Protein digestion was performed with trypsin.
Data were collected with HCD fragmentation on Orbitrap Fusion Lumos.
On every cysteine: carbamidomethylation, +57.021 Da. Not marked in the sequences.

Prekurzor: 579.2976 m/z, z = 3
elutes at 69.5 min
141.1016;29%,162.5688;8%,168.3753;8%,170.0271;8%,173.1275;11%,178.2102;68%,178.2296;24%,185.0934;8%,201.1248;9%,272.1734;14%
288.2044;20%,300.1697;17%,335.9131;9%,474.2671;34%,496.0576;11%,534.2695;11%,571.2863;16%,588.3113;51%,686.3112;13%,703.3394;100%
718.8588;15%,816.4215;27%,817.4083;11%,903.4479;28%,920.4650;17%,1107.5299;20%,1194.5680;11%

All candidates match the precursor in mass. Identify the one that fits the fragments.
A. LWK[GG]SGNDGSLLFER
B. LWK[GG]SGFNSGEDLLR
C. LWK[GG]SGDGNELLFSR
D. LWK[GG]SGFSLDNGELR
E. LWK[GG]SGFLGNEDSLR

Result: D, LWK[GG]SGFSLDNGELR. Matched ions (b and y): 4 for A, 6 for B, 4 for C, 11 for D and 6 for E.

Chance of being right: 99%
What each peak is: 703.3394: y6, 588.3113: y5, 474.2671: y4, 903.4479: y8, 816.4215: y7, 1107.5299: y10, 288.2044: y2, 300.1697: b2, 920.4650: b7, 571.2863: y5-NH3, 718.8588: y12^2+, 272.1734: a2, 686.3112: y6-NH3, 173.1275: SL-CO internal, 534.2695: K[GG]SGF internal, 1194.5680: y11, 201.1248: SL internal